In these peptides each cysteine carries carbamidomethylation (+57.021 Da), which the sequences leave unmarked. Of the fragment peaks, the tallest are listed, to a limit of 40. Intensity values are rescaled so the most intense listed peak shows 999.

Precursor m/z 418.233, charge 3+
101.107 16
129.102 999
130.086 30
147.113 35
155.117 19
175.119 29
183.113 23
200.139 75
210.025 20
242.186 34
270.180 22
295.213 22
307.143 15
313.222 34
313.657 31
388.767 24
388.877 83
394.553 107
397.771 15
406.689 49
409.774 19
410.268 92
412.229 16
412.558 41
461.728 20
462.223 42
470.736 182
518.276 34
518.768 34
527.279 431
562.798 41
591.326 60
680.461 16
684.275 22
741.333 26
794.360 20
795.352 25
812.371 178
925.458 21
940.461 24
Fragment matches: y1-H2O (129.102), y8 2+ (527.279), y7 2+ (470.736), y6 (812.371), y9 3+ (394.553), b2 (200.139), y9 2+ (591.326), y6 2+ (406.689), y7-NH3 2+ (462.223), p-NH3 3+ (412.558), y1 (147.113), y8-NH3 2+ (518.768), internal KL (242.186), b3 (313.222), y8-H2O 2+ (518.276), y4 2+ (313.657), y1-NH3 (130.086), y5 (741.333), y7 (940.461), b2-NH3 (183.113), b3-H2O (295.213), y6-H2O (794.360), y7-H2O 2+ (461.728), imm(K) (101.107), p-H2O 3+ (412.229), y2 (307.143)
Best hit: AKLKADRYCK
Confidence in the match: 99%
Elemental formula: C54H93N17O15S
Calculated monoisotopic mass: 1251.6758 Da
Backbone bonds with an ion: 8 of 9
Protein match: Protein FRG1 (Frg1, P97376)
Protein positions: 249-258
Protein's organism: Mus musculus
Measured neutral mass: 1251.677 Da
Order not shown by the fragments: R7-Y8

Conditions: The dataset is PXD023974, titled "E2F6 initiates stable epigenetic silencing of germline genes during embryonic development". Organism: Mus musculus. The experiment used Q Exactive Plus as its mass spectrometer.